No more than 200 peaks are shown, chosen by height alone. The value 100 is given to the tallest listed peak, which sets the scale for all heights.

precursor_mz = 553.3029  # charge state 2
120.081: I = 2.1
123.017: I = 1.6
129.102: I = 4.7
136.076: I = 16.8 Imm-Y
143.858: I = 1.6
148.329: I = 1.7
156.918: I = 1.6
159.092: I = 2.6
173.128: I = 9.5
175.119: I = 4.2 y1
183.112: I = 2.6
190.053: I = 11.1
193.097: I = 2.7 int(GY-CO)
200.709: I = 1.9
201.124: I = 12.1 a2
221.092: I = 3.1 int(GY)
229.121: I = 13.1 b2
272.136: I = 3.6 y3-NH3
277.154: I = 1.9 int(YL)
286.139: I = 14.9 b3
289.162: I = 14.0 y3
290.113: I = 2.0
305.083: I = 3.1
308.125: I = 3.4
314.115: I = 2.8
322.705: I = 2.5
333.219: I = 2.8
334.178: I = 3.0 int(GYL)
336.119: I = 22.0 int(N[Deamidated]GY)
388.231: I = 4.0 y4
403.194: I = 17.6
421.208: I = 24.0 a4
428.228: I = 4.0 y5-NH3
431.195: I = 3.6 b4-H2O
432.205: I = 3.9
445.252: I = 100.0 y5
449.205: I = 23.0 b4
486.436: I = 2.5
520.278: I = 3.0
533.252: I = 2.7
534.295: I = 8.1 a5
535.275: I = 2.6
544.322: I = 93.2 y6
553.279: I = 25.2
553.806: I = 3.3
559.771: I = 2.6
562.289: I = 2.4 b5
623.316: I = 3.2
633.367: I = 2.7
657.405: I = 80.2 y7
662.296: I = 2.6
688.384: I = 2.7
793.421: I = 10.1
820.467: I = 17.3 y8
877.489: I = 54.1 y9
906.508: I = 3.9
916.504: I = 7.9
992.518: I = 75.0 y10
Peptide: LN[Deamidated]GYLVGVGGR
Match confidence: 0.99
PTMs: deamidation on N2 | Elemental formula: C49H80N14O15 | Protein: peptide-methionine (S)-S-oxide reductase (LOC113501230, A0A7E5WBL8) | Organism: Trichoplusia ni | Measured neutral mass: 1104.591 Da | Residues the ladder does not order: none

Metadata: The study's record names Spodoptera frugiperda and Trichoplusia ni. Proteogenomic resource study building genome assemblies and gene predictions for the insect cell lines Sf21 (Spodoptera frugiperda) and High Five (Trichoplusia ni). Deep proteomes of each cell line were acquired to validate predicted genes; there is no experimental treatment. Experimental condition: strain: High Five; material: cells; extract: tryptic peptides, high pH reversed-phase prefractionated; method: MaxQuant Andromeda peak list, HCD FTMS. enzyme=trypsin. Note that fragments of known charge are reported as if singly charged.